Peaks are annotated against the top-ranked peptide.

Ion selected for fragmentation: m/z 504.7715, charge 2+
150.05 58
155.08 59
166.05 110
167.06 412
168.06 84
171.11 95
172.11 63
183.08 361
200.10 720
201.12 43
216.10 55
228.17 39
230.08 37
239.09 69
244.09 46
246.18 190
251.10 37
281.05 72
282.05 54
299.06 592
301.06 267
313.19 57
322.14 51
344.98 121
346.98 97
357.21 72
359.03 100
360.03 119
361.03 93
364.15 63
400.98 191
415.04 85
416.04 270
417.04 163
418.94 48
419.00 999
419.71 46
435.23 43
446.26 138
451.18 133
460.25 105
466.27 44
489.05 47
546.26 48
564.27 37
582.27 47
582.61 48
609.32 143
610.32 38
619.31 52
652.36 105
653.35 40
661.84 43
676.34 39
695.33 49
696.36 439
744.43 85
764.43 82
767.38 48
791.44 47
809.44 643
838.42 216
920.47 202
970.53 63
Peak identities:
246.18	y2 +VK
446.26	y4 +AE
609.32	y5 +Y
696.36	y6 +S
809.44	y7 +L
200.10	b2 +AQ
313.19	b3 +L
228.17	y2-H2O
357.21	y3-H2O
791.44	y7-H2O
920.47	y8-NH3
460.25	y8-H2O++
183.08	b2-NH3
546.26	b5-NH3
172.11	a2
322.14	int(SYA)
364.15	int(YAE)
435.23	int(LSYA)
451.18	int(SYAE)
Rank 1: AQLSYAEVK, confident
Chemical formula: C45H73N11O15
Calculated monoisotopic mass: 1007.5288 Da
Precursor mass error: -0.3 ppm
Explained intensity: 39%
Backbone bonds with an ion: 5 of 8
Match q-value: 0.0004
From protein: Acriflavin resistance protein AcrE (acrE, O66917)
Protein's organism: Aquifex aeolicus
Order not fixed by the main ion series: A1-Q2, A6-E7, V8-K9

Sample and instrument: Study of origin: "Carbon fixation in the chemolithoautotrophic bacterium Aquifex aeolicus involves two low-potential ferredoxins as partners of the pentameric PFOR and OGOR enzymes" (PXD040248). Derived from Aquifex aeolicus. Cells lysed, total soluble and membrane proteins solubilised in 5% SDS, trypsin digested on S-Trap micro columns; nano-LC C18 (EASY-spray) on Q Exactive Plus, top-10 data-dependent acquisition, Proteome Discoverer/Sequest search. Digested with trypsin. MS/MS fragmentation: HCD.